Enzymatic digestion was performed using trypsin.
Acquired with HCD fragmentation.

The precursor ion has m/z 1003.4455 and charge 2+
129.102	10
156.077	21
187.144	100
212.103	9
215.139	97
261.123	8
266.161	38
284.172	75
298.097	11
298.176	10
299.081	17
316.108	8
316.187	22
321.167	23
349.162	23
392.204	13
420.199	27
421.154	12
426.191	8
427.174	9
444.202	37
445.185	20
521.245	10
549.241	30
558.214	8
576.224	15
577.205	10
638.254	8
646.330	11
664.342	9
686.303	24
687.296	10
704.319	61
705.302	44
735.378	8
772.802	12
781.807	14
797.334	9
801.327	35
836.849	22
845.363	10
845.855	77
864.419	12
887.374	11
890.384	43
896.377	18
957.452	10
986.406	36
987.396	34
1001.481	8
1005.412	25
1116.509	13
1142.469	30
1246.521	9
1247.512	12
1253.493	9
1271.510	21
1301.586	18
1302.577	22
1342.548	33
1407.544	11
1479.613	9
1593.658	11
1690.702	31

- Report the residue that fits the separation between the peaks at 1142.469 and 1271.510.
  The residue matching the gap of 129.041 is glutamate (E), residue mass 129.043.

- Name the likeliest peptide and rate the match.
  TLTPGGHAEHDGQ(deam)PYC(cam)HK
Chance of being right: 0.99

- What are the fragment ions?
  284.172 = y2, 444.202 = y3, 704.319 = y5, 890.384 = y7, 1005.412 = y8, 1142.469 = y9, 1271.510 = y10, 1342.548 = y11, 1479.613 = y12, 1593.658 = y14, 797.334 = y14^2+, 1690.702 = y15, 845.855 = y15^2+, 896.377 = y16^2+, 215.139 = b2, 316.187 = b3, 664.342 = b7, 735.378 = b8, 864.419 = b9, 1001.481 = b10, 1116.509 = b11, 1302.577 = b13, 129.102 = y1-18, 266.161 = y2-18, 426.191 = y3-18, 427.174 = y3-17, 687.296 = y5-17, 987.396 = y8-18, 1253.493 = y10-18, 836.849 = y15-18^2+, 887.374 = y16-18^2+, 298.176 = b3-18, 646.330 = b7-18, 187.144 = a2, 212.103 = int. PGG, 261.123 = int. PY, 298.097 = int. C(cam)H, 349.162 = int. PGGH, 420.199 = int. PGGHA, 421.154 = int. PYC(cam), 549.241 = int. PGGHAE, 558.214 = int. PYC(cam)H

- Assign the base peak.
  m/z 187.144 is labelled a2, which refers to the first 2 residues (TL), charge 1+, minus CO.